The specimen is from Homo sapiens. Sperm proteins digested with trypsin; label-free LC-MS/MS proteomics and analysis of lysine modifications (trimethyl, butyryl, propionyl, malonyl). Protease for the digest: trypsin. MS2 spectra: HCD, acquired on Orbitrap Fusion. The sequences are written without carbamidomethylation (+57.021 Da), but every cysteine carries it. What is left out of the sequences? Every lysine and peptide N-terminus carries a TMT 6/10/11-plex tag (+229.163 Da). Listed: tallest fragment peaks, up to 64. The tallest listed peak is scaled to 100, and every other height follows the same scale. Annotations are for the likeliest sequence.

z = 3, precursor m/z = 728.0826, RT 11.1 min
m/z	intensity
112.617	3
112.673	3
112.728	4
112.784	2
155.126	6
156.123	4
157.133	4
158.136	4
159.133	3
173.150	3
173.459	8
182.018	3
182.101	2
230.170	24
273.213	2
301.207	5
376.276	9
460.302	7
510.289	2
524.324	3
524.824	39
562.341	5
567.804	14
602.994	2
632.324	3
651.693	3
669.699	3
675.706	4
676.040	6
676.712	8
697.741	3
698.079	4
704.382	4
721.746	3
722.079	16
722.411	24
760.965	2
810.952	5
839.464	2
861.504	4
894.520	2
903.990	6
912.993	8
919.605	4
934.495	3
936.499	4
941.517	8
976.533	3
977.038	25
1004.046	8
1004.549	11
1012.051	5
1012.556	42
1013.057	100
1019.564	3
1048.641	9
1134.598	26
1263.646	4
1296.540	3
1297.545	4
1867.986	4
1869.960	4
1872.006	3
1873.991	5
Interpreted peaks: 230.170 = intact tag, 273.213 = a1, 301.207 = b1, 376.276 = y1, 460.302 = y4^2, 510.289 = b5^2, 524.824 = y5^2, 562.341 = y3, 567.804 = b6^2, 632.324 = b7^2, 722.079 = precursor-H2O^3, 722.411 = precursor-NH3^3, 760.965 = y7^2, 810.952 = b8^2, 839.464 = b9^2, 861.504 = y9^2, 903.990 = b10^2, 919.605 = y4, 941.517 = y10^2, 1019.564 = b5, 1048.641 = y5, 1134.598 = b6, 1263.646 = b7
Match: ACSNKDEKGEK (high, 99%)
PTMs: only the fixed ones | Chemical formula: C81[13C]16H164N20[15N]4O29S | Theoretical neutral mass: 2181.2235 Da | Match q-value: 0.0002 | Protein: A-kinase anchor protein 4 (AKAP4, Q5JQC9) | Residues: 522-532 | Organism: Homo sapiens | Order taken from the database: S3-N4